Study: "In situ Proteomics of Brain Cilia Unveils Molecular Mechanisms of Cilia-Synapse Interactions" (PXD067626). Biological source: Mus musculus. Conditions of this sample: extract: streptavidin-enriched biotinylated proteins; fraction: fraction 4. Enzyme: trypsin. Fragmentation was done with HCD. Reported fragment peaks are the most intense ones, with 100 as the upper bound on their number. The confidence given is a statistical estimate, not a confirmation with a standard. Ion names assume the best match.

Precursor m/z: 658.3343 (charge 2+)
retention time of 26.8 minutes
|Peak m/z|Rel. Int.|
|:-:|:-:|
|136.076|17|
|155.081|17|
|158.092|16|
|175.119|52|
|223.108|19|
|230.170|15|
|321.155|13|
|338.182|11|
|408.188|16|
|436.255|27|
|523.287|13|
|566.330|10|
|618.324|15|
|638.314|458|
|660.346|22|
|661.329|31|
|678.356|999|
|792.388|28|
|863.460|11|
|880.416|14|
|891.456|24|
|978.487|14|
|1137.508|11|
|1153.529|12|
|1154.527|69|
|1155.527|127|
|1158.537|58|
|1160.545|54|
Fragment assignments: 175.119 is y1 +R, 338.182 is y2 +Y, 678.356 is y6, 880.416 is y8 +SD, 436.255 is b1 +(+304.21)-M, 523.287 is b2 +S, 638.314 is b3 +D, 792.388 is b5 +PG, 891.456 is b6 +V, 978.487 is b7 +S, 158.092 is y1-NH3, 321.155 is y2-NH3, 408.188 is y3-NH3, 660.346 is y6-H2O, 661.329 is y6-NH3, 863.460 is a6, 155.081 is internal-PG, 136.076 is immonium Y
Interpretation: (+304.21)-MSDPGVSYR
Chance of being right: 99%
Runners-up: none close
Molecular formula: C50[13C]7H91N13[15N]2O18S
Theoretical neutral mass: 1314.6563 Da
Error: -1.7 ppm
Protein: Pyruvate dehydrogenase E1 component subunit alpha, somatic form, mitochondrial (Pdha1, P35486)
Protein positions: 294-302
Protein's organism: Mus musculus
Peptide ends: one end was not made by the enzyme